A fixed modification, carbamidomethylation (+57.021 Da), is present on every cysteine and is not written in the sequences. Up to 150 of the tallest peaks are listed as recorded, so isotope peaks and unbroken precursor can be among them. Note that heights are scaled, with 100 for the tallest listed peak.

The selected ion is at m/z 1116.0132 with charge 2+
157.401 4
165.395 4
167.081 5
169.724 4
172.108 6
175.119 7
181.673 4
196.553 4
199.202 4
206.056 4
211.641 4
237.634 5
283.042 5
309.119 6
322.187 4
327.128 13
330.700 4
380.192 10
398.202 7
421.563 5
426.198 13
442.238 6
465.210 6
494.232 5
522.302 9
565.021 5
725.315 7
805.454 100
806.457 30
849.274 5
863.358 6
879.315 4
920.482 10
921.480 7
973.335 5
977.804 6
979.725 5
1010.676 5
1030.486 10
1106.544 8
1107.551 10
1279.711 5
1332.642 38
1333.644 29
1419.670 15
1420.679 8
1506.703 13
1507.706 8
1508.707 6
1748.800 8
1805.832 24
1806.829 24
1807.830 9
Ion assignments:
175.119,y1
322.187,y2
522.302,y4
805.454,y7
920.482,y8
1106.544,y10
1332.642,y12
1419.670,y13
1506.703,y14
1748.800,y17
1805.832,y18
327.128,b4
426.198,b5
725.315,b9
309.119,b4-H2O
465.210,b6-H2O
398.202,a5
806.457,y7 M+1
921.480,y8 M+1
1107.551,y10 M+1
1333.644,y12 M+1
1420.679,y13 M+1
1507.706,y14 M+1
1508.707,y14 M+2
1806.829,y18 M+1
1807.830,y18 M+2
Peptide: DGPGVGGGQSSPEGEDPSVSLFR (confidence 99%)
Precursor mass error: -0.9 ppm; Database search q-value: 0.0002; Protein: N-acyl-aliphatic-L-amino acid amidohydrolase (ACY1, A0A671YCV1); Position in protein: 77-99; Organism: Sparus aurata; Neutral mass: 2230.012 Da; Residues the ladder does not order: D1-G4, G7-Q9, P12-E13, G14-E15, P17-V19, S20-L21

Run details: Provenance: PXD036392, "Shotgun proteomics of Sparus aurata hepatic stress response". Species sampled: Sparus aurata. Peptides were generated by digestion with trypsin. MS used: Q Exactive.